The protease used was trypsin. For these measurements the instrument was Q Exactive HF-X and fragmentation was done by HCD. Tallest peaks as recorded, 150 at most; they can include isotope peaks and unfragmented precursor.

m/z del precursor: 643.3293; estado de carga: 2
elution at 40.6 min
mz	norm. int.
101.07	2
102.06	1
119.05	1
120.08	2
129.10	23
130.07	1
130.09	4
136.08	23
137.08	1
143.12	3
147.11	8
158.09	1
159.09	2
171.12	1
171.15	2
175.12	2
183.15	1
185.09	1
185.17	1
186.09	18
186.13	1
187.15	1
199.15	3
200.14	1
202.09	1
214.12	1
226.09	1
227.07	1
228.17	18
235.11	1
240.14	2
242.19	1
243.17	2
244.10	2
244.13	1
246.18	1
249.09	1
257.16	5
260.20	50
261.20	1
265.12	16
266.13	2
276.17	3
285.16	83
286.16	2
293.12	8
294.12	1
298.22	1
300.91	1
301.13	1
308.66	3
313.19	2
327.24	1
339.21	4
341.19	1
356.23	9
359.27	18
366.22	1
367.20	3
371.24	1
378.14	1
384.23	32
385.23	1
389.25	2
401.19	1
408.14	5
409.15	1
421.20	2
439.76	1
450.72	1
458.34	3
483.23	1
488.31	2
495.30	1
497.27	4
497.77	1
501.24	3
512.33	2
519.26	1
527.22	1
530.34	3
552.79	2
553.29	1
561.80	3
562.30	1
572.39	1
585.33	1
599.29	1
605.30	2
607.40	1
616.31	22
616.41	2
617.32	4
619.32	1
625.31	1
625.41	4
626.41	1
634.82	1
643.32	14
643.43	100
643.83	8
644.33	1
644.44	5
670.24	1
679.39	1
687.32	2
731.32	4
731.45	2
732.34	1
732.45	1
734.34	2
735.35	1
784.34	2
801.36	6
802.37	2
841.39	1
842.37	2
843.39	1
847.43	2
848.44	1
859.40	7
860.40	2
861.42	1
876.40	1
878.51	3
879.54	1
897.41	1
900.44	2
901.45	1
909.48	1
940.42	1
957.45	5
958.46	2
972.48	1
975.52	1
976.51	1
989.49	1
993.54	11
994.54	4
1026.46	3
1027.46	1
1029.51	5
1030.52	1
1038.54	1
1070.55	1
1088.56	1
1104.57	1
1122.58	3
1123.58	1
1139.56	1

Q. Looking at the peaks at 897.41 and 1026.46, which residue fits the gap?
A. The step is 129.05; glutamate (E) has residue mass 129.04 and matches it.

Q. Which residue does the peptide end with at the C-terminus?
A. The residue is lysine (K).

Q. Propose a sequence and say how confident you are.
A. YEDFDKVELK (0.99)

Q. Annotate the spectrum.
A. 147.11 is y_1; 260.20 is y_2; 389.25 is y_3; 488.31 is y_4; 616.41 is y_5; 366.22 is y_6++; 878.51 is y_7; 439.76 is y_7++; 993.54 is y_8; 497.27 is y_8++; 1122.58 is y_9; 561.80 is y_9++; 293.12 is b_2; 408.14 is b_3; 670.24 is b_5; 897.41 is b_7; 1026.46 is b_8; 129.10 is y_1-H2O; 130.09 is y_1-NH3; 242.19 is y_2-H2O; 243.17 is y_2-NH3; 371.24 is y_3-H2O; 1104.57 is y_9-H2O; 552.79 is y_9-H2O++; 265.12 is a_2; 643.32 is p++; 378.14 is int(DFD); 102.06 is immonium E; 120.08 is immonium F; 136.08 is immonium Y; 137.08 is immonium Y isotope; 261.20 is y_2 isotope; 266.13 is a_2 isotope; 294.12 is b_2 isotope; 409.15 is b_3 isotope; 497.77 is y_8++ isotope; 553.29 is y_9-H2O++ isotope; 562.30 is y_9++ isotope; 643.83 is p++ isotope; 644.33 is p++ 2nd isotope; 994.54 is y_8 isotope; 1027.46 is b_8 isotope; 1123.58 is y_9 isotope
Probable co-eluting peptide: KADADWNVGIQDPNETR, 3+, precursor 643.65. Ions: 175.12 is y_1; 200.14 is b_2; 276.17 is y_2; 501.24 is b_5; 519.26 is y_4; 616.31 is y_5; 687.32 is b_6; 801.36 is b_7; 859.40 is y_7; 957.45 is b_9; 972.48 is y_8; 1029.51 is y_9; 1070.55 is b_10